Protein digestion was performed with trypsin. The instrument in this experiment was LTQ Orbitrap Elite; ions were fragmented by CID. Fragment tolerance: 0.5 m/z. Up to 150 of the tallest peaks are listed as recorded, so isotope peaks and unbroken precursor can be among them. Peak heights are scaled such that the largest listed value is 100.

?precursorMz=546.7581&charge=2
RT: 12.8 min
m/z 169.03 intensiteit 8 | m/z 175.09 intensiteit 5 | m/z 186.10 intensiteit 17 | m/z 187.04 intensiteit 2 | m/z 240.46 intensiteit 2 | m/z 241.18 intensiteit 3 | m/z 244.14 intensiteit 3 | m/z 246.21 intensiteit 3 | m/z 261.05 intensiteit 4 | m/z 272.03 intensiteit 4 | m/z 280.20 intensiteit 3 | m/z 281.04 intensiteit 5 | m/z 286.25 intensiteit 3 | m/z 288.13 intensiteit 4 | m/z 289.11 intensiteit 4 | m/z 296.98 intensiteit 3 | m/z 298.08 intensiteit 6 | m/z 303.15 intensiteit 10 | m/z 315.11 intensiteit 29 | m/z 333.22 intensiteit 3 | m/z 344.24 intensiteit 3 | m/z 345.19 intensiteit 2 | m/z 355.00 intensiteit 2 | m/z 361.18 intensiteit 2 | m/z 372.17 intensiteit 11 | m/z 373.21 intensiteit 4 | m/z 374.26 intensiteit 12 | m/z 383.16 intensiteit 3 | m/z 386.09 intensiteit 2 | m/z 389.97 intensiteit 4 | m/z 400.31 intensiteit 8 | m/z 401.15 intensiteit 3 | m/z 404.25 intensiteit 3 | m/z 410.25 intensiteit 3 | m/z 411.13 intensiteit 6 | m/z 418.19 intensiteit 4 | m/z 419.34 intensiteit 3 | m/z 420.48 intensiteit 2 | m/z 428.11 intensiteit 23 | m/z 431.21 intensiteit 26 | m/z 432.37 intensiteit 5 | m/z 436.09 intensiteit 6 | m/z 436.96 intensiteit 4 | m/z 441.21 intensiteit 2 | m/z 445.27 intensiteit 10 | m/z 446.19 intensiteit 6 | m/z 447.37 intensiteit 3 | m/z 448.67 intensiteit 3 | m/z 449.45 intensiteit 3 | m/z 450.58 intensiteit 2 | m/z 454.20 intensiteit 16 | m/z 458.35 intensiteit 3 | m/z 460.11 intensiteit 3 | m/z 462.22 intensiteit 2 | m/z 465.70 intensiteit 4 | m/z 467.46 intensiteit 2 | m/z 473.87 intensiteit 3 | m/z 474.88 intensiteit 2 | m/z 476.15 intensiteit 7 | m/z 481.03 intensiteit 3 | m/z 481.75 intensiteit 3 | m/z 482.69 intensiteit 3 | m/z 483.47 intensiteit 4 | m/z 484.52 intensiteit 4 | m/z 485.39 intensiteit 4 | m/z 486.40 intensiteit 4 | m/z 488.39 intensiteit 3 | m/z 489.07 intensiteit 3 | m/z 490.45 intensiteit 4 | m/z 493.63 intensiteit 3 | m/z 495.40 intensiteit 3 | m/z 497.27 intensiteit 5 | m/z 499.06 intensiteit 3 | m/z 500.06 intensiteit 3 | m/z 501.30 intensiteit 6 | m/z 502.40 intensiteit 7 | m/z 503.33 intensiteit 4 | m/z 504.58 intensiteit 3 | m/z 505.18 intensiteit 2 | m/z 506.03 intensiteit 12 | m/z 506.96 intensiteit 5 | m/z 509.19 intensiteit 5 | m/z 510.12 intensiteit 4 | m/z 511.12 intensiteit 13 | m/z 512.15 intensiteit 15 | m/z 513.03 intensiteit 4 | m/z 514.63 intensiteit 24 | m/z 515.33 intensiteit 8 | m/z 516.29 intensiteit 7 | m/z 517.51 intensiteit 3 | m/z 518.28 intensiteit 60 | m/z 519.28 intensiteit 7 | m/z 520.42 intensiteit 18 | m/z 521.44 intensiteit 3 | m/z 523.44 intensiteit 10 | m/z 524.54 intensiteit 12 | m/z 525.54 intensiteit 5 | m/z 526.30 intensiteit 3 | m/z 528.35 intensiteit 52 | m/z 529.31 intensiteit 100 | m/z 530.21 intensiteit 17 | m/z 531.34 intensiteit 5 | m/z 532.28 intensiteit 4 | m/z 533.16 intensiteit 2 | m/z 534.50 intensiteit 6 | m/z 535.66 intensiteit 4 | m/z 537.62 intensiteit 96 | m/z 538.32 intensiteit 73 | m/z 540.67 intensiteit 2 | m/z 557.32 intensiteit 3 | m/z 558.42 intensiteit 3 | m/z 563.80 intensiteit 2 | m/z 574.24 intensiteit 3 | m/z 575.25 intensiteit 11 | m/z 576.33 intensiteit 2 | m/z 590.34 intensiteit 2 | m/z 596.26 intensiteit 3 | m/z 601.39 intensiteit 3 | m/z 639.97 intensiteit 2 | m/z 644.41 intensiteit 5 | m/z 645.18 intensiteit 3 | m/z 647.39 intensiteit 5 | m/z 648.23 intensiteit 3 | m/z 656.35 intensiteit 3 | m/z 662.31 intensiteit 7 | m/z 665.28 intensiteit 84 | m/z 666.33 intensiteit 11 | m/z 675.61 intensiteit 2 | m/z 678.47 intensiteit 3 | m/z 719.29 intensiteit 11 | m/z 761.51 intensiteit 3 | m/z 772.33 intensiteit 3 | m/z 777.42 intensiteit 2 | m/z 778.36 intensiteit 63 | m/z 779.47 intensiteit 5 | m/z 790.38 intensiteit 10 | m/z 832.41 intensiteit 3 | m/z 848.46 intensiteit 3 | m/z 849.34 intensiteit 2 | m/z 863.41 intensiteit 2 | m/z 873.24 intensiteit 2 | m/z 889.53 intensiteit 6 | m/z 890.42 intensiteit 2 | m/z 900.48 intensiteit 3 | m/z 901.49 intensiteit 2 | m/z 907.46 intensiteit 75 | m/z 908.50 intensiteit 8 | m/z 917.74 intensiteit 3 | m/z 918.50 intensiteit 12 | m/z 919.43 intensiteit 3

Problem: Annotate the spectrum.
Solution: 169.03 b2-NH3+ | 175.09 y1+ | 186.10 b2+ | 298.08 b3-NH3+ | 303.15 y2+ | 315.11 b3+ | 374.26 y3+ | 428.11 b4+ | 431.21 y4+ | 432.37 y4+ isotope | 445.27 y8-H2O++ | 454.20 y8++ | 518.28 y5+ | 519.28 y5+ isotope | 537.62 precursor-H2O++ | 575.25 b5+ | 576.33 b5+ isotope | 662.31 b6+ | 665.28 y6+ | 666.33 y6+ isotope | 719.29 b7+ | 772.33 b8-H2O+ | 778.36 y7+ | 779.47 y7+ isotope | 790.38 b8+ | 907.46 y8+ | 908.50 y8+ isotope | 918.50 b9+ | 919.43 b9+ isotope

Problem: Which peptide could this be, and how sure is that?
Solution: GQEIM(+15.99)SGAQR (prob. 0.99)

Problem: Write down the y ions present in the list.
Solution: y1, y2, y3, y4, y5, y6, y7 and y8.

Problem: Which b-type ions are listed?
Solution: b2, b3, b4, b5, b6, b7, b8 and b9.

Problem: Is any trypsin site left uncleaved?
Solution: Zero.

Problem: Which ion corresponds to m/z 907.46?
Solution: Peak m/z 907.46 -> y8+: the last 8 residues (EIMSGAQR), charge 1+.